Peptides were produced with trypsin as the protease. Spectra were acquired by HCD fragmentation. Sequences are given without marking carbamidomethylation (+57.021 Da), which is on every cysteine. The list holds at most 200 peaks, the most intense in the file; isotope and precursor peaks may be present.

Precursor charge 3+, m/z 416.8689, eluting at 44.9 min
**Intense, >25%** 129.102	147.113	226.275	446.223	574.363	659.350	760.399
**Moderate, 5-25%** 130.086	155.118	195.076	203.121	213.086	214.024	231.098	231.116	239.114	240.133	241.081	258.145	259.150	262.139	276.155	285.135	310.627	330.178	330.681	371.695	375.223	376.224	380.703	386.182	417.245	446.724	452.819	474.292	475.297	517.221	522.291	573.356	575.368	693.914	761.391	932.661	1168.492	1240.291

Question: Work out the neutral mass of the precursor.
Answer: The m/z less the proton mass (1.00728), all multiplied by 3, is 1247.585 Da.

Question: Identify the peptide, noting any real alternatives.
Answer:
1. EEVMTHFVEK (confident, 99%)

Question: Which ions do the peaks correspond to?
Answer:
mz,ion
129.102,y1-H2O
130.086,y1-NH3
147.113,y1
203.121,internal VM-CO
231.098,a2
231.116,internal VM
239.114,internal TH
241.081,b2-H2O
258.145,y2-H2O
259.150,y2-H2O M+1
276.155,y2
285.135,internal HF
330.178,y5 2+
330.681,y5 2+ M+1
371.695,y6-H2O 2+
375.223,y3
376.224,y3 M+1
380.703,y6 2+
386.182,internal THF
446.223,y7 2+
446.724,y7 2+ M+1
517.221,internal MTHF
522.291,y4
659.350,y5
760.399,y6